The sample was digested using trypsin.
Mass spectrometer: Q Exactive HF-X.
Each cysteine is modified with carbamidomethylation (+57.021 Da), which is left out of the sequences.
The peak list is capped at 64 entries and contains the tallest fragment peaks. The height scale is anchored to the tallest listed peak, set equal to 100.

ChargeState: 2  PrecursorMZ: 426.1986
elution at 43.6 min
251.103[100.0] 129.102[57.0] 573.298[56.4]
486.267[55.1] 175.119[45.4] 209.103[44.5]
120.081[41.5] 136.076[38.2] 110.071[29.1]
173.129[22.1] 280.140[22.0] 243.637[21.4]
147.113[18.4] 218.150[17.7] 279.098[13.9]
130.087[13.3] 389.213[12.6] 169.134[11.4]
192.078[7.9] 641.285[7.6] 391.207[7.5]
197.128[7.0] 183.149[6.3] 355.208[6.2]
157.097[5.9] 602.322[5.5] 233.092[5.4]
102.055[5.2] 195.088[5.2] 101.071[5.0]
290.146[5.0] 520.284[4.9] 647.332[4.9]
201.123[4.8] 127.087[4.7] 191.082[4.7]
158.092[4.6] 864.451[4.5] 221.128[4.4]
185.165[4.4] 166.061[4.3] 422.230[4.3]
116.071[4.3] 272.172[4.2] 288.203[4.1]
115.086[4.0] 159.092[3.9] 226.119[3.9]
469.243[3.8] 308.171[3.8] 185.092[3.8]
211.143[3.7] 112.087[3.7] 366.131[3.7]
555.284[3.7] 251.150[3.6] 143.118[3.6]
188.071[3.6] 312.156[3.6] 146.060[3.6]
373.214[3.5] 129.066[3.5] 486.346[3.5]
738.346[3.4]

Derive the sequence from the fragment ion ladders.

Given a precursor m/z of 426.1986 and a charge of 2+, the neutral mass equals 850.383 Da.

The y-ion series, read from the C-terminus, with a start of 19.018 (water plus a proton):
y1 175.119: +156.101 = R
y2 290.146: +115.027 = D
y3 389.213: +99.067 = V
y4 486.267: +97.054 = P
y5 573.298: +87.031 = S
Remainder from the last y ion to MH+: 278.09 = possibly D + Y, or F + M, or M + M(+15.99)

The b ladder begins at 1.007 (a proton) and is read from the N-terminus:
b2 279.098: +278.091 = possibly D + Y, or F + M, or M + M(+15.99)
b3 366.131: +87.033 = S

These singly charged ions give only part of the sequence: (278.091 Da)SPVDR.

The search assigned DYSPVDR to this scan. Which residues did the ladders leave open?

278.091: DY, 278.090 by calculation
Total: 850.382 Da calculated, 850.383 Da from the precursor.

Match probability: 0.98
Peak assignments: 175.12 y1; 290.15 y2; 389.21 y3; 486.27 y4; 243.64 y4 2+; 573.30 y5; 279.10 b2; 366.13 b3; 158.09 y1-NH3; 469.24 y4-NH3; 555.28 y5-H2O; 251.10 a2; 157.10 internal-SP-CO; 169.13 internal-PV-CO; 185.09 internal-SP; 197.13 internal-PV; 312.16 internal-PVD; 112.09 immonium R-NH3; 136.08 immonium Y